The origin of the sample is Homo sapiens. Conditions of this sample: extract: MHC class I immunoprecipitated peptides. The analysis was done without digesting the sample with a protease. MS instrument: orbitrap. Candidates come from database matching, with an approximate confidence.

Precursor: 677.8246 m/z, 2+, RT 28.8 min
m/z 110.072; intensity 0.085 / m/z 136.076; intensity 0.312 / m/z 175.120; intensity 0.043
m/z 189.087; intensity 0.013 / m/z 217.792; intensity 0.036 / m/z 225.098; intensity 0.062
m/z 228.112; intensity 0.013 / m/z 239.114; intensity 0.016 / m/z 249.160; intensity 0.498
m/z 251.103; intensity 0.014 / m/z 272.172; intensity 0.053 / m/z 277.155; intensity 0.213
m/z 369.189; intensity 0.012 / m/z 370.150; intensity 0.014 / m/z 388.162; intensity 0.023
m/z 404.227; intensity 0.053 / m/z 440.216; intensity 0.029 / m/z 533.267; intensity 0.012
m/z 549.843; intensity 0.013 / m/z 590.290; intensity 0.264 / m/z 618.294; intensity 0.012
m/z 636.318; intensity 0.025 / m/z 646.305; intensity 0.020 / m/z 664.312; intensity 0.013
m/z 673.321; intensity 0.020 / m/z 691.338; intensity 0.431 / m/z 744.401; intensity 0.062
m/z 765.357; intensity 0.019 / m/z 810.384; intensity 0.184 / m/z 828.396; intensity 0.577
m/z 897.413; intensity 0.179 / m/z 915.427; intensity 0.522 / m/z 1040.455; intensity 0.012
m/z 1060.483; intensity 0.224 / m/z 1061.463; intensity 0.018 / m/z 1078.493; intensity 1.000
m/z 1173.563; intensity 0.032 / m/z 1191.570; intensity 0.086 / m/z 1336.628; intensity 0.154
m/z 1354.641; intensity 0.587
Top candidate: YIYSHTGETAGR
ID confidence: 0.99
Mods: none; Chemical formula: C59H87N17O20; Calculated monoisotopic mass: 1353.6313 Da; Bond coverage: 9 of 11; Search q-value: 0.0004; Neutral mass: 1353.635 Da; Residues whose order the peaks leave open: T9-G11
Peaks accounted for:
ion	m/z
y10	1078.49
precursor	1354.64
y8	828.40
y9	915.43
a2	249.16
y7	691.34
immonium Y	136.08
y6	590.29
y10-H2O	1060.48
b2	277.16
y8-H2O	810.38
y9-H2O	897.41
y11	1191.57
immonium H	110.07
internal SH	225.10
y4	404.23
y1	175.12
y11-H2O	1173.56
b3	440.22
a5	636.32
internal YSH	388.16
y7-H2O	673.32
b5-H2O	646.31
b6	765.36
y10-NH3	1061.46
internal HT	239.11
internal YSH-H2O	370.15
internal YS	251.10
b5	664.31
y5	533.27